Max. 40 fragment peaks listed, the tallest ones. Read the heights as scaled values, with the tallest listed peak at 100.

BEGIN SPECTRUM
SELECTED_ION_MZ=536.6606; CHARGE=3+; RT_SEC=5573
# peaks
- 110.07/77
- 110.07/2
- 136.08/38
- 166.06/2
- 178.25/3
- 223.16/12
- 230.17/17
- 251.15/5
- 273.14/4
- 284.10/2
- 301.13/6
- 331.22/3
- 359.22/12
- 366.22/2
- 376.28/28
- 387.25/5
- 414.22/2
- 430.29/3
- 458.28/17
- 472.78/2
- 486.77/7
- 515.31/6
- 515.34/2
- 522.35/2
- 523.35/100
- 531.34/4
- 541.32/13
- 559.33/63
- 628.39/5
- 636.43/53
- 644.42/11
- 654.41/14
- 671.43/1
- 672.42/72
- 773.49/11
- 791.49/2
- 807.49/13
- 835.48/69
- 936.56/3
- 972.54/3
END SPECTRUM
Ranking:
1) (+229.16)-EVTIYHIFK(+229.16) - secure, 99%
PTMs: a TMT 6/10/11-plex tag on the N-terminus and a TMT 6/10/11-plex tag on K9
Share of listed intensity explained: 96%
Bonds covered: 8 of 8
From protein: Transcriptional regulator, Crp/Fnr family (Dhaf_1507, B8FP34)
Protein positions: 74-82
Measured neutral mass: 1606.960 Da
Fragment ions: 376.28 -> y1 +K(+229.16), 523.35 -> y2 +F, 636.43 -> y3 +I, 773.49 -> y4 +H, 387.25 -> y4^2+, 936.56 -> y5 +Y, 359.22 -> b1 +(+229.16)-E, 458.28 -> b2 +V, 559.33 -> b3 +T, 672.42 -> b4 +I, 835.48 -> b5 +Y, 972.54 -> b6 +H, 486.77 -> b6^2+, 541.32 -> b3-H2O, 654.41 -> b4-H2O, 331.22 -> a1, 430.29 -> a2, 531.34 -> a3, 644.42 -> a4, 807.49 -> a5, 223.16 -> internal-HI-CO, 251.15 -> internal-HI, 273.14 -> internal-YH-CO, 301.13 -> internal-YH, 414.22 -> internal-IYH, 110.07 -> immonium H, 136.08 -> immonium Y, 230.17 -> whole tag

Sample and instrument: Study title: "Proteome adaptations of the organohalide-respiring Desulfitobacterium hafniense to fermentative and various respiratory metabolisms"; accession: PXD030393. The sample analysed here came from Desulfitobacterium hafniense DCB-2. Sample details: strain: DCB-2; material: cells; extract: OFF-Gel peptide fraction; fraction: 09. enzyme=trypsin. Instrument and fragmentation method: Orbitrap Fusion Lumos, HCD.